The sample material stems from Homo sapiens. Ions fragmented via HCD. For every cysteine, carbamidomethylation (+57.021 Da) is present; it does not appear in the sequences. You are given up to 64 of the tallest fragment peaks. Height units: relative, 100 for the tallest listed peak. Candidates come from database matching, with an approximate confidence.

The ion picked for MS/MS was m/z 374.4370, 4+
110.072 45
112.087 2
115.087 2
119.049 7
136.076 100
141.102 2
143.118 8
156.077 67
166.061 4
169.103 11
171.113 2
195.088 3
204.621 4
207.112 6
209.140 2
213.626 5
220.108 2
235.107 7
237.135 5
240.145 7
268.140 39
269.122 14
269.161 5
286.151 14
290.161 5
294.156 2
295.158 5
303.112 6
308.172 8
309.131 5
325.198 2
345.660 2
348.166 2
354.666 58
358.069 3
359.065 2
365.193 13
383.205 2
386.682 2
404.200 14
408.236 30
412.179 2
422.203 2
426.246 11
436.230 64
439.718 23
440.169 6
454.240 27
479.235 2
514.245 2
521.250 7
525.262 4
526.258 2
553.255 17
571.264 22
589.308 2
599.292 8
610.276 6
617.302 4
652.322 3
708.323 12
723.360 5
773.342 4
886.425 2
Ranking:
  ERPAYAVHGNMLH (confident)
Molecular formula: C65H99N21O18S
Calculated mass: 1493.7198 Da
Mass error: -0.6 ppm
Protein match: Coatomer subunit alpha (COPA, P53621)
Residues: 322-334
Taxon: Homo sapiens
Observed mass: 1493.719 Da
Order not fixed by the main ion series: E1-R2, N10-M11
Fragment annotation: 110.072 is immonium H, 112.087 is immonium R-17, 136.076 is immonium Y, 143.118 is internal-AV-28, 156.077 is y1, 171.113 is internal-AV, 195.088 is internal-HG, 207.112 is internal-AY-28, 209.140 is internal-VH-28, 235.107 is internal-AY, 237.135 is internal-VH, 268.140 is b2-18, 269.122 is b2-17, 269.161 is y2, 286.151 is b2, 294.156 is internal-VHG, 303.112 is internal-GNM, 308.172 is internal-AVH, 309.131 is internal-HGN, 325.198 is internal-RPA, 354.666 is y6^2, 365.193 is b3-18, 383.205 is b3, 404.200 is y7^2, 426.246 is a4, 436.230 is b4-18, 439.718 is y8^2, 440.169 is internal-HGNM, 454.240 is b4, 514.245 is y4, 521.250 is y9^2, 571.264 is y5, 589.308 is a5, 599.292 is b5-18, 617.302 is b5, 708.323 is y6